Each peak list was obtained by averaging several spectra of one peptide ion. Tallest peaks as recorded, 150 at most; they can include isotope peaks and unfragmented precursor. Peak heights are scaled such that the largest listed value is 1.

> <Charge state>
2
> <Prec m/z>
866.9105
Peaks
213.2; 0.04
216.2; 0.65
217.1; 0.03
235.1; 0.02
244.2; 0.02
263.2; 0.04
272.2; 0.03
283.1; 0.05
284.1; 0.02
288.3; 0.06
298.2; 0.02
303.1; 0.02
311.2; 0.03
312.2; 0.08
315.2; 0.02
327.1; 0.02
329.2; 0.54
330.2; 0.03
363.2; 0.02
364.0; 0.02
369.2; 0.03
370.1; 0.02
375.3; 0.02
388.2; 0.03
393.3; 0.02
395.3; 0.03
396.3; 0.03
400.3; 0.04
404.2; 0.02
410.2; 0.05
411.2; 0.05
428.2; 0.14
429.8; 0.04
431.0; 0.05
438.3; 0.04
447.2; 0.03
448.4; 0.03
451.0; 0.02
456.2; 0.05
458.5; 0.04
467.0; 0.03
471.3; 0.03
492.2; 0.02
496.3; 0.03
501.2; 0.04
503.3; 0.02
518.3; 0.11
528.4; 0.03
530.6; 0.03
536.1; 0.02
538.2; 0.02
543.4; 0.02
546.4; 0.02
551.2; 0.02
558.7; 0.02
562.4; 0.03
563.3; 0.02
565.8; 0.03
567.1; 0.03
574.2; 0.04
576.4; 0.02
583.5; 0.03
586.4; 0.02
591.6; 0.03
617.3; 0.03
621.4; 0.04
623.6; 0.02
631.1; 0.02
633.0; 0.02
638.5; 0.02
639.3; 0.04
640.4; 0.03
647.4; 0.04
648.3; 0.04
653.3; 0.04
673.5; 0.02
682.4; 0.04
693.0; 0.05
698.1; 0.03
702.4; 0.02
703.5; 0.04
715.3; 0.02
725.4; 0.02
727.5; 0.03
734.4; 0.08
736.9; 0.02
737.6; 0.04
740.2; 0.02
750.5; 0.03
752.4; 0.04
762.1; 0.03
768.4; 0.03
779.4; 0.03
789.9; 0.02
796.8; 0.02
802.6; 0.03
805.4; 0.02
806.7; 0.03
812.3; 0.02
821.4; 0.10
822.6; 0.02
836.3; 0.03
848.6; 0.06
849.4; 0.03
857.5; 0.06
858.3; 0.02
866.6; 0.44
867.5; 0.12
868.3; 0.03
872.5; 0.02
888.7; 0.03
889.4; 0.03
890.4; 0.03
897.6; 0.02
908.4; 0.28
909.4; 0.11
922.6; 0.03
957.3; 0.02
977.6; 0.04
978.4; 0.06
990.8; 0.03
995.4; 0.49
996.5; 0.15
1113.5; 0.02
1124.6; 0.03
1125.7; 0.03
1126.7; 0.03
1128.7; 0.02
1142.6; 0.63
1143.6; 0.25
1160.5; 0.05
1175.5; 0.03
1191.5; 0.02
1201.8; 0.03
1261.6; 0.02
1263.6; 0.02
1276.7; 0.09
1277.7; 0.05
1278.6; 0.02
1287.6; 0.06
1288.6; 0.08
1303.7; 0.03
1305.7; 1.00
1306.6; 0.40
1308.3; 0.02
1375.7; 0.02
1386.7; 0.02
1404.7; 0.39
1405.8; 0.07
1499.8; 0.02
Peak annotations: y3 +TQR 404.2, y4 +N 518.3, y5 +E 647.4, y6 +S 734.4, y7 +S 821.4, y8 +S 908.4, y9 +S 995.4, y10 +F 1142.6, y11 +Y 1305.7, y12 +V 1404.7, b2 +SQ 216.2, b3 +L 329.2, b4 +V 428.2, y4-NH3 501.2, y8-H2O 890.4, y9-NH3 978.4, y10-H2O 1124.6, y11-H2O 1287.6, y11-NH3 1288.6, y12-H2O 1386.7, b3-H2O 311.2, b3-NH3 312.2, b4-H2O 410.2, a4 400.3, y7 13C 822.6, y8 13C 909.4, y9 13C 996.5, y10 13C 1143.6, y11 13C 1306.6, y12 13C 1405.8
Hits:
* SQLVYFSSSSENTQR, probability 99%
Mods: none
Molecular formula: C73H113N21O28
Monoisotopic mass: 1731.8064 Da
Intensity explained: 59%
Bond coverage: 11 of 14
From protein: Protein NrdI (nrdI, P0A772)
Residues: 2-16
Species: Escherichia coli
Order taken from the database: S1-Q2, T13-R15

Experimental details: Sample organism: Escherichia coli. Which fragmentation method? HCD. Fragment masses are of low resolution, good to about 0.5 m/z.